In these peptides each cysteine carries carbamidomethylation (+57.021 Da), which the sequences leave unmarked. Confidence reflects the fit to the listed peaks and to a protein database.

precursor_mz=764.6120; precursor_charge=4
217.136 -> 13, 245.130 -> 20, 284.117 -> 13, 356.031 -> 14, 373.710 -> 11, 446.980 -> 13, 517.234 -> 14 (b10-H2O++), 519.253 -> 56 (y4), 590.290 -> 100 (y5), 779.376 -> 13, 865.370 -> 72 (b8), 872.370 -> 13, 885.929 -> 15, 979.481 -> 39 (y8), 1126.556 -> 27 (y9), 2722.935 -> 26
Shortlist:
* PSAHDEDLVSAYANTEKTFFELASEQR	60%
* anything else	40%
Measured neutral mass: 3054.419 Da

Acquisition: Sample organism: Nitrososphaera viennensis EN76. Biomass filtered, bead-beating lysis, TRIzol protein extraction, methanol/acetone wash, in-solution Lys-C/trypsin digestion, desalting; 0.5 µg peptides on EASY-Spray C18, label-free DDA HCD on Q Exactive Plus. Digestion of the proteins employed trypsin. The instrument was Q Exactive Plus. The software merged each recognised isotope cluster into one peak at charge 1.